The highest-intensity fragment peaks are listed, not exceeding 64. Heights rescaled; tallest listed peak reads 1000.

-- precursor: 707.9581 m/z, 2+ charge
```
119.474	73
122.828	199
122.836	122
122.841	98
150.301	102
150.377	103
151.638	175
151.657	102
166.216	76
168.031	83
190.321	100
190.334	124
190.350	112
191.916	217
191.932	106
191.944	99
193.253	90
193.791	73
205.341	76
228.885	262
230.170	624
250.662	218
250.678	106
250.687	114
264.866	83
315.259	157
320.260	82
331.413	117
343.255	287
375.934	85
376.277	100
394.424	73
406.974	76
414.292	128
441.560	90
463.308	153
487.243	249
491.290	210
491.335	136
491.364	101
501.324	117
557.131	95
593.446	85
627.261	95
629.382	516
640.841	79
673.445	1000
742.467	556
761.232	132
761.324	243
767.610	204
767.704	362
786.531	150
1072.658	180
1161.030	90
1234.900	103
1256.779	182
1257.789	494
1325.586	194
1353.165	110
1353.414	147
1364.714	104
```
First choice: (tmt)-IASQIPLSK(tmt) (0.99)
Molecular formula: C59[13C]8H117N13[15N]2O17; Monoisotopic mass: 1413.8961 Da; Mass error: +3.9 ppm; Measured neutral mass: 1413.902 Da; Order not shown by the fragments: P6-L7
Ion assignments: {"376.28": "y1", "463.31": "y2", "673.45": "y4", "786.53": "y5", "1072.66": "y8", "343.26": "b1", "414.29": "b2", "501.32": "b3", "629.38": "b4", "742.47": "b5", "315.26": "a1", "230.17": "whole tag"}

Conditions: This sample is of Lacticaseibacillus rhamnosus origin. Sample details: strain: BS-Pro-8 (KCTC 15876BP); material: bacterial vesicles (extracellular vesicles and cell-derived vesicles, pooled); method: TMT 6-plex, nano-LC C18, Orbitrap Exploris 480; tmt channels: extracellular vesicles and cell-derived vesicles. Protease used: trypsin. Fragmentation = HCD.